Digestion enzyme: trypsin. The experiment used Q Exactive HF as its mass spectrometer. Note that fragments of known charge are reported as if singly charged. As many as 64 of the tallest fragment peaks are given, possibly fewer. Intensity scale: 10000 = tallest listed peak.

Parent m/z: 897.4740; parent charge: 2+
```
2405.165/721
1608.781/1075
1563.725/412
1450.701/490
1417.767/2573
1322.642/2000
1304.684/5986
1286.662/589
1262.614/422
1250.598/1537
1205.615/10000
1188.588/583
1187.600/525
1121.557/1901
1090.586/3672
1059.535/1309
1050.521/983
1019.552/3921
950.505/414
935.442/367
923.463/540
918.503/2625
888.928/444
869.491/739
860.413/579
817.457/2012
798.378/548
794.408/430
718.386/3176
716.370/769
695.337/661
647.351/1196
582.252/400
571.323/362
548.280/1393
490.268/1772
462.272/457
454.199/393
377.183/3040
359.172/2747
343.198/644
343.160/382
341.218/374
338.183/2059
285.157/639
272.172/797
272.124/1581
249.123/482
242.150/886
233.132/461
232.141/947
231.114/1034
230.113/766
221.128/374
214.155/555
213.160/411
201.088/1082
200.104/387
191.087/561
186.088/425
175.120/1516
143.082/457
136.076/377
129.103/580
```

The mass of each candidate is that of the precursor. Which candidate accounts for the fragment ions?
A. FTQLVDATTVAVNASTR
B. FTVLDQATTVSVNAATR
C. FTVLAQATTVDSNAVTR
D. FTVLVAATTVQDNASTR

The answer is A.

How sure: very high, 99%
Peak assignments: 175.120 [y(1)] | 186.088 [internal-NA] | 213.160 [internal-LV] | 214.155 [internal-QL-CO] | 221.128 [a(2)] | 230.113 [internal-TQ] | 231.114 [b(2)-H2O] | 242.150 [internal-QL] | 249.123 [b(2)] | 285.157 [internal-AVN] | 341.218 [internal-QLV] | 343.198 [internal-TQL] | 359.172 [b(3)-H2O] | 377.183 [b(3)] | 462.272 [a(4)] | 490.268 [b(4)] | 548.280 [y(5)] | 571.323 [b(5)-H2O] | 647.351 [y(6)] | 718.386 [y(7)] | 817.457 [y(8)] | 918.503 [y(9)] | 1019.552 [y(10)] | 1059.535 [b(10)-NH3] | 1090.586 [y(11)] | 1187.600 [y(12)-H2O] | 1188.588 [y(12)-NH3] | 1205.615 [y(12)] | 1304.684 [y(13)] | 1417.767 [y(14)]